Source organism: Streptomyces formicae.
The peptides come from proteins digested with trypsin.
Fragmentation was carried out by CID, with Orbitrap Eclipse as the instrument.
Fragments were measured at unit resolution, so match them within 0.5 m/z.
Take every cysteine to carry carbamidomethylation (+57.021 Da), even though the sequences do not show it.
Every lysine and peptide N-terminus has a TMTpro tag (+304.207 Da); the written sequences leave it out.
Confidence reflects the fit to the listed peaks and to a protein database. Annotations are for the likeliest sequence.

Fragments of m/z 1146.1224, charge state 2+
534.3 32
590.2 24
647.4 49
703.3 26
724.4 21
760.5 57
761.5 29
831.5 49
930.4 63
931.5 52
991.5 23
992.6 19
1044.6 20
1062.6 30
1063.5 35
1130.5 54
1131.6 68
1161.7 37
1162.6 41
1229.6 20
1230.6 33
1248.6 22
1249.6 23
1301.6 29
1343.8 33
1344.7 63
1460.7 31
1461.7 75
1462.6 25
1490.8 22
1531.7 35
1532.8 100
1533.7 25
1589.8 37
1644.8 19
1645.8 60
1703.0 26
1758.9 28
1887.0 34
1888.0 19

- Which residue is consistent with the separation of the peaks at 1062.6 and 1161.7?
  Delta = 99.1; match: valine (V) (residue mass 99.1).

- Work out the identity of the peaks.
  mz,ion
590.2,y6
703.3,y7
930.4,y10
1130.5,y12
1229.6,y13
1460.7,y15
1531.7,y16
1644.8,y17
534.3,b3
647.4,b4
760.5,b5
831.5,b6
991.5,b7
1062.6,b8
1161.7,b9
1248.6,b10
1758.9,b16
1887.0,b18
1044.6,b8-H2O
1343.8,b11-H2O
761.5,b5 isotope
1888.0,b18 isotope

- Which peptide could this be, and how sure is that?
  TGALLACAVSIGAVLGGADDR (99%)

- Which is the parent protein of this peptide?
  Polyprenyl synthetase family protein (J4032_14650, A0ABY3WLR6), residues 207 to 227; it is shared, with other genes numbering 1.